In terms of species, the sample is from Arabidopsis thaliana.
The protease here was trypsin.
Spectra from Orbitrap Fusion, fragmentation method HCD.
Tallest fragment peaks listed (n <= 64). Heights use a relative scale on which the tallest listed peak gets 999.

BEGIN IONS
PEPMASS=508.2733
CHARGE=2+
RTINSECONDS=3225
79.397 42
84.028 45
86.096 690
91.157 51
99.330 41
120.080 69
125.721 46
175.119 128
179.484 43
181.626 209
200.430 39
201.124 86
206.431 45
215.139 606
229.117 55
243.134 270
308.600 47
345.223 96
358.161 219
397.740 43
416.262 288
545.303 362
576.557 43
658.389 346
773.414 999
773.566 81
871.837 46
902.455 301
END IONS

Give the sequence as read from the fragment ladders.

A neutral mass of 1014.532 Da follows from the precursor at m/z 508.2733 with charge 2+.

y ladder from the C-terminus, baseline water + proton = 19.018:
y1 175.119: +156.101 = R
y3 345.223: +170.104 = a gap, perhaps A + V, or G + L/I
y4 416.262: +71.039 = A
y5 545.303: +129.041 = E
y6 658.389: +113.086 = L/I
y7 773.414: +115.025 = D
y8 902.455: +129.041 = E
Interval from the last y ion to the full peptide (MH+): 113.08 = L/I

Stepping through the b ions from the N-terminus, beginning from a proton (1.007):
b2 243.134: +242.127 = a gap, perhaps E + L/I, or K + N
b3 358.161: +115.027 = D

These steps get as far as LEDLEA[170.104 Da]R, leaving the gaps open. Leu and Ile weigh the same, so both are written L.

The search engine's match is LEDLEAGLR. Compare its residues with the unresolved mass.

Gap 170.104 -> GL (170.106)
Total: 1014.535 Da calculated, 1014.532 Da from the precursor.

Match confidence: 99%
Labelled peaks: immonium L/I (86.096); y1 (175.119); DL-CO internal (201.124); a2 (215.139); DL internal (229.117); b2 (243.134); y3 (345.223); b3 (358.161); y4 (416.262); y5 (545.303); y6 (658.389); y7 (773.414); y8 (902.455)